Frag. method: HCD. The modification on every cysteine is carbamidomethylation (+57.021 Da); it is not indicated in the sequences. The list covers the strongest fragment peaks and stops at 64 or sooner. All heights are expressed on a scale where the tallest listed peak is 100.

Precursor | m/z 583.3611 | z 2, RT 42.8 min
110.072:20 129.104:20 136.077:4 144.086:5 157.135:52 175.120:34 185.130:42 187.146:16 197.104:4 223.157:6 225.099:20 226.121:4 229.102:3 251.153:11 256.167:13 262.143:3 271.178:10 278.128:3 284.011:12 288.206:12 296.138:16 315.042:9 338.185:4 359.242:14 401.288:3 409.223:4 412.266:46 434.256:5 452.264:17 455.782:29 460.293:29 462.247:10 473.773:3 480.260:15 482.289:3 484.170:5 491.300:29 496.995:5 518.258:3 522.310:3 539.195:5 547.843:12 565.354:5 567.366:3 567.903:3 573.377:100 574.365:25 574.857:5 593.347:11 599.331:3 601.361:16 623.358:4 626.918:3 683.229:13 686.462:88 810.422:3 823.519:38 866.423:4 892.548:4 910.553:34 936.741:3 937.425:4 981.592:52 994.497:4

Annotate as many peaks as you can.
110.07 -> imm H; 157.14 -> a2; 175.12 -> y1; 185.13 -> b2; 197.10 -> int. SH-CO; 223.16 -> int. HI-CO; 225.10 -> int. SH; 251.15 -> int. HI; 256.17 -> b3; 271.18 -> y2-NH3; 278.13 -> int. ASH-H2O; 288.21 -> y2; 296.14 -> int. ASH; 338.19 -> int. SHI; 359.24 -> y3; 409.22 -> int. LASH; 412.27 -> y7 2+; 452.26 -> a5; 455.78 -> y8 2+; 460.29 -> y4; 462.25 -> b5-H2O; 480.26 -> b5; 482.29 -> y9-H2O 2+; 491.30 -> y9 2+; 547.84 -> y10 2+; 565.35 -> a6; 573.38 -> y5; 593.35 -> b6; 686.46 -> y6; 823.52 -> y7; 892.55 -> y8-H2O; 910.55 -> y8; 981.59 -> y9

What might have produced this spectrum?
ALASHILTALR, 0.99

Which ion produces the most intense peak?
m/z 573.377 is identified as y5, representing the last 5 residues (LTALR), charge 1+.

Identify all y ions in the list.
y1, y2, y3, y4, y5, y6, y7, y8, y9 and y10.

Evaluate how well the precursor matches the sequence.
Computed m/z 583.3562, giving +8.4 ppm error.

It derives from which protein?
DNA fragmentation factor subunit alpha (DFFA, O00273), residues 236 to 246.